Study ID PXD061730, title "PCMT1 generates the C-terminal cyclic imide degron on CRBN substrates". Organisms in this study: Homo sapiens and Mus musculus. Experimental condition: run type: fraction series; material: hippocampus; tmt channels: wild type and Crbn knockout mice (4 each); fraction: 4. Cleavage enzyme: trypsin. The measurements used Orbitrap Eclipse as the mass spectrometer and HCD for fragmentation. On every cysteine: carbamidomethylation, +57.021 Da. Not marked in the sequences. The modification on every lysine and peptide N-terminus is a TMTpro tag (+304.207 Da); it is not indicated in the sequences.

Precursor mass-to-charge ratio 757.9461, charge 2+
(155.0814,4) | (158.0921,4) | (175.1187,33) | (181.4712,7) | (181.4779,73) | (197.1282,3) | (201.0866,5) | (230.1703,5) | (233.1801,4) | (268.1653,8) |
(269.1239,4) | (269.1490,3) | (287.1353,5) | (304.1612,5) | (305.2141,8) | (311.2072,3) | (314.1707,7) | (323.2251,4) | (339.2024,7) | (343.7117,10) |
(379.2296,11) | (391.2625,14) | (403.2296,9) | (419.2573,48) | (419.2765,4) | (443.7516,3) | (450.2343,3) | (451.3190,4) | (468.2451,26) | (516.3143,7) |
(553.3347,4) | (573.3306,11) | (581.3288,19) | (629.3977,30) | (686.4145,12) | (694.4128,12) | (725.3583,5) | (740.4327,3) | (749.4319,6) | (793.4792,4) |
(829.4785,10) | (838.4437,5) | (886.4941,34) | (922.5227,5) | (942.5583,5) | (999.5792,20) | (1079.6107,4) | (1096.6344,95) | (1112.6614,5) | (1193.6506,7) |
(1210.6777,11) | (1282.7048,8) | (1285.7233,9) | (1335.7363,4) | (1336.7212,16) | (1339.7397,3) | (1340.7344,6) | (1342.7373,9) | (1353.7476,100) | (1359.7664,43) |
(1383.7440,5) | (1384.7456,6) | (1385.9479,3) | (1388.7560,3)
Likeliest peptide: NPGLAEIIVER (prob. 99%)
Chemical formula: C61[13C]7H116N16[15N]2O20
Calculated mass: 1513.8789 Da
Precursor mass error: -0.8 ppm
Matched intensity: 52%
Protein match: Glycogen phosphorylase, brain form (Pygb, Q8CI94)
Taxon: Mus musculus
Observed mass: 1513.878 Da
Peptide ends: one end was not made by the enzyme
Residues the ladder does not order: A5-E6
Ion assignments:
155.08  int PG
158.09  y1-17
175.12  y1
201.09  int AE
268.17  int PGL
287.14  y2-17
304.16  y2
305.21  intact tag
314.17  int LAE
339.20  int PGLA
391.26  a1
403.23  y3
419.26  b1
468.25  int PGLAE
516.31  b2
573.33  b3
581.33  int PGLAEI
629.40  y5
686.41  b4
749.43  precursor-17^2+
829.48  y7
886.49  b6
942.56  y8
999.58  b7
1079.61  y10-17
1096.63  y10
1112.66  b8